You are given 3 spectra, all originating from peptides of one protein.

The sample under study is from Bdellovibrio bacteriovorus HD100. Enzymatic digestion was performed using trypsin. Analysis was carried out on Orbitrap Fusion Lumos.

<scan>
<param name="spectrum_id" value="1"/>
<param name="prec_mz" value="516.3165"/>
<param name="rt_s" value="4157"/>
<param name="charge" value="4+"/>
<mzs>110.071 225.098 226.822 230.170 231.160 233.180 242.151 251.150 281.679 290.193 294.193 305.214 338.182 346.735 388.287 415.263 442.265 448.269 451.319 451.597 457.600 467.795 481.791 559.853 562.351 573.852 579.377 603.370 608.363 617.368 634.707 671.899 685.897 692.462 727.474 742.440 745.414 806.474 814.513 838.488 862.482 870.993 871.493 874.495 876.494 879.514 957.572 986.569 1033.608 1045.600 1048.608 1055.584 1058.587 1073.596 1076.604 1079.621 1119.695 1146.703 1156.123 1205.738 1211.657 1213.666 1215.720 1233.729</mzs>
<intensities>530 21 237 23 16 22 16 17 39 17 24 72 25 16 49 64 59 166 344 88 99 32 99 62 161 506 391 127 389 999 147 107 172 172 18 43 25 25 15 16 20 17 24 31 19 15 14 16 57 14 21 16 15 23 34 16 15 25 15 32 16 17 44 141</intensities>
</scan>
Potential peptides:
1) (tmtpro)-RLGLSMALSHLQK(tmtpro) - almost certain, 99%
Labelled peaks: 110.071 is H immonium | 225.098 is SH internal | 231.160 is b1²⁺ | 242.151 is LQ internal | 251.150 is HL internal | 281.679 is y2-NH3²⁺ | 290.193 is y2²⁺ | 305.214 is tag ion | 338.182 is LSH internal | 346.735 is y3²⁺ | 415.263 is y4²⁺ | 451.319 is y1 | 457.600 is b10³⁺ | 481.791 is b6²⁺ | 562.351 is y2-NH3 | 573.852 is b8²⁺ | 579.377 is y2 | 608.363 is b9-H2O²⁺ | 617.368 is b9²⁺ | 685.897 is b10²⁺ | 692.462 is y3 | 727.474 is b4-NH3 | 742.440 is b11²⁺ | 806.474 is b12²⁺ | 814.513 is b5-NH3 | 1033.608 is b7 | 1146.703 is b8 | 1205.738 is a9 | 1215.720 is b9-H2O | 1233.729 is b9

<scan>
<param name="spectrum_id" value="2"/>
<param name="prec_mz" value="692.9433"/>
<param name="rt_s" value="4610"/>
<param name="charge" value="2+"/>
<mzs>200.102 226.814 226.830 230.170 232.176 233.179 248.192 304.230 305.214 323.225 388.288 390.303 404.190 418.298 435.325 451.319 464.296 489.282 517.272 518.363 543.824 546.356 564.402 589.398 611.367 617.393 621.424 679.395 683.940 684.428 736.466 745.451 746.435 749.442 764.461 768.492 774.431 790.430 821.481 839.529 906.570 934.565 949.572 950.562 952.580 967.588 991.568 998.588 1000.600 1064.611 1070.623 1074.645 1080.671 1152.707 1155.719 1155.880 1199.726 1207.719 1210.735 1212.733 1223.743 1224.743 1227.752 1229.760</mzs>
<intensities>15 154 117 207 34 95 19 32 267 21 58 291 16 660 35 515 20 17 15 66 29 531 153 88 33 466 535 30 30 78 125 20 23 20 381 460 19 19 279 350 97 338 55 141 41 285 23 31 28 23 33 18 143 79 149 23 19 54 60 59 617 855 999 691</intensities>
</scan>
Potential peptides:
1) (tmtpro)-LQAFGLK(tmtpro) - almost certain, 99%
Labelled peaks: 200.102 is QA internal | 305.214 is tag ion | 390.303 is a1 | 404.190 is QAFG internal | 418.298 is b1 | 451.319 is y1 | 518.363 is a2 | 546.356 is b2 | 564.402 is y2 | 589.398 is a3 | 617.393 is b3 | 621.424 is y3 | 683.940 is p-H2O²⁺ | 684.428 is p-NH3²⁺ | 736.466 is a4 | 764.461 is b4 | 768.492 is y4 | 821.481 is b5 | 839.529 is y5 | 906.570 is a6 | 934.565 is b6 | 950.562 is y6-NH3 | 967.588 is y6

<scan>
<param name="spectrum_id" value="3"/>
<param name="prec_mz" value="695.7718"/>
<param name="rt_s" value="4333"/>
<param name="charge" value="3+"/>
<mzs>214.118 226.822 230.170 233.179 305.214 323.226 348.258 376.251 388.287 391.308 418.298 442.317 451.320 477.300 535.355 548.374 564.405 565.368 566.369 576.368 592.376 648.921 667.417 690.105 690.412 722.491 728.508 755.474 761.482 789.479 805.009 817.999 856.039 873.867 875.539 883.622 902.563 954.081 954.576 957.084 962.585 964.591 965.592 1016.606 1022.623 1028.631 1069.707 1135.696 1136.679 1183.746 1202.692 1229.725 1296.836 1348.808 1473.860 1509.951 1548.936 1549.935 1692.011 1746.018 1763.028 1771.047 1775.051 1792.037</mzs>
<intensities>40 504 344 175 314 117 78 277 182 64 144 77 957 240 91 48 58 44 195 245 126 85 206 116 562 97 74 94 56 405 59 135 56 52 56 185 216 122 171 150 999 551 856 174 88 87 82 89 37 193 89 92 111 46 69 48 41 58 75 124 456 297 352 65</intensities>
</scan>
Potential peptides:
1) (tmtpro)-ATVNVLNWK(tmtpro)K(tmtpro) - almost certain, 99%
Labelled peaks: 305.214 is tag ion | 348.258 is a1 | 376.251 is b1 | 442.317 is y2²⁺ | 451.320 is y1 | 477.300 is b2 | 535.355 is y3²⁺ | 548.374 is a3 | 576.368 is b3 | 592.376 is y4²⁺ | 648.921 is y5²⁺ | 690.412 is b4 | 755.474 is y7²⁺ | 761.482 is a5 | 789.479 is b5 | 805.009 is y8²⁺ | 817.999 is b9²⁺ | 883.622 is y2 | 902.563 is b6 | 1016.606 is b7 | 1069.707 is y3 | 1183.746 is y4 | 1202.692 is b8 | 1296.836 is y5 | 1509.951 is y7

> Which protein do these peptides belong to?
Large ribosomal subunit protein uL4 (rplD, P61061).

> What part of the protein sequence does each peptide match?
ATVNVLNWKK (2-11), RLGLSMALSHLQK (107-119), LQAFGLK (142-148).

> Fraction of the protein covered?
30 of 209 residues covered (14%).